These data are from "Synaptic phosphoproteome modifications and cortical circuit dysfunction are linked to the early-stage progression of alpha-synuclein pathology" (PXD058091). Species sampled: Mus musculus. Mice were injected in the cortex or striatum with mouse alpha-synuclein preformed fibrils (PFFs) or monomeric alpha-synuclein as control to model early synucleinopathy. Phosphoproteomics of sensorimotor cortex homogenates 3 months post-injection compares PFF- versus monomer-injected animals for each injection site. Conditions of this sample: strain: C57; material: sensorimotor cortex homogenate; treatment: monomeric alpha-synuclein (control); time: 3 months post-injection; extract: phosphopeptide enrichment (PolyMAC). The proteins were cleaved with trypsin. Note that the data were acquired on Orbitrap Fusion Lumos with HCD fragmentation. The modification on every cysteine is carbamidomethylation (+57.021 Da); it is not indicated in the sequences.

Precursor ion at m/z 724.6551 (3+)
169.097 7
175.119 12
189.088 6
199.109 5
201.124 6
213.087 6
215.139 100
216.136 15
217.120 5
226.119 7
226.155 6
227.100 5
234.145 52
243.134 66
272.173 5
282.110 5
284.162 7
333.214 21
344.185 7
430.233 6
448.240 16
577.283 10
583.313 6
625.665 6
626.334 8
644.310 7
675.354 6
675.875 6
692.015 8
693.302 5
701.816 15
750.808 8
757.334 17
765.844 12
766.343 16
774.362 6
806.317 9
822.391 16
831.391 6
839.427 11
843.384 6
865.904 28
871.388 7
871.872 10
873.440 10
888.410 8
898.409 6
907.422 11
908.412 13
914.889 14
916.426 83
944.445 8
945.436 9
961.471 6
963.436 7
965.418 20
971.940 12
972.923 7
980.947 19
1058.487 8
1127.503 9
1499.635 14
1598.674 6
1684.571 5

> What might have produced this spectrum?
LETSLQDRDQGGS[Phospho]QEDVSK - very strong

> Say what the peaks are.
int(TS) at 189.09 | int(SL) at 201.12 | a2 at 215.14 | y2-H2O at 216.14 | y2-NH3 at 217.12 | y2 at 234.15 | b2 at 243.13 | y3 at 333.21 | b3 at 344.19 | y4-H2O at 430.23 | y4 at 448.24 | y5 at 577.28 | y12-H3PO4^2 at 644.31 | y13-H3PO4^2 at 701.82 | y13^2 at 750.81 | y14-H3PO4^2 at 765.84 | y14-H3PO4^2 M+1 at 766.34 | y7-H3PO4 at 774.36 | y14-NH3^2 at 806.32 | y15-H3PO4^2 at 822.39 | y8-H3PO4 at 831.39 | y16-H3PO4^2 at 865.90 | y15^2 at 871.39 | y9-H3PO4 at 888.41 | y16^2 at 914.89 | y17-H3PO4^2 at 916.43 | y17^2 at 965.42 | y18-H3PO4^2 at 980.95

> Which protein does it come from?
Erythrocyte membrane protein band 4.1 like 1 (Epb41l1, E9PV14), residues 1065 to 1083.

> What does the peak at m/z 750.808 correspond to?
The signal at m/z 750.808 corresponds to y13^2, namely the last 13 residues (DRDQGGSQEDVSK), charge 2+.